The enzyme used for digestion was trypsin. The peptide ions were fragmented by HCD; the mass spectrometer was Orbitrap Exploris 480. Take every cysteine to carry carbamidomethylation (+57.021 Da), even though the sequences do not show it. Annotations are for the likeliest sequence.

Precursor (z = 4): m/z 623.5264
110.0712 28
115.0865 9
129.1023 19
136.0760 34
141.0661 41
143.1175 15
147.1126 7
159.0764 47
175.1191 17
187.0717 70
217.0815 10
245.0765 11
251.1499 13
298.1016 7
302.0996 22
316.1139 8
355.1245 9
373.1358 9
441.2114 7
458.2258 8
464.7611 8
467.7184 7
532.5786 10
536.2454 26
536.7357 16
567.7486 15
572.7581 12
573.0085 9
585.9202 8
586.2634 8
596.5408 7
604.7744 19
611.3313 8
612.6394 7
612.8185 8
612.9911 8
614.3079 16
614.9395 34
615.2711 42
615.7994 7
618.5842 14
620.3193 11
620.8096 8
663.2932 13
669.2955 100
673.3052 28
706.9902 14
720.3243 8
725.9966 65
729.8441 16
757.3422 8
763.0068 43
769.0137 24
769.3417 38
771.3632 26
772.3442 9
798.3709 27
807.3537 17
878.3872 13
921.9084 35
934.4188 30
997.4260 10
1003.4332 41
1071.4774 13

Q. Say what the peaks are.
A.
175.12	y1
611.33	y5
771.36	y6
934.42	y7
467.72	y7^2+
1071.48	y8
536.25	y8^2+
604.77	y9^2+
673.31	y10^2+
729.84	y11^2+
798.37	y12^2+
532.58	y12^3+
878.39	y13^2+
585.92	y13^3+
921.91	y14^2+
614.94	y14^3+
1003.43	y15^2+
669.30	y15^3+
706.99	y16^3+
726.00	y17^3+
769.01	y18^3+
807.35	y19^3+
187.07	b2
316.11	b3
373.14	b4
298.10	b3-H2O
355.12	b4-H2O
159.08	a2
217.08	int DE-CO
245.08	int DE
251.15	int HL
302.10	int DEG
110.07	imm(H)
136.08	imm(Y)
615.27	y14^3+ M+1
769.34	y18^3+ M+1

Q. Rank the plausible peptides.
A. ADEGIYSCHLHHHYCGLHER (99%)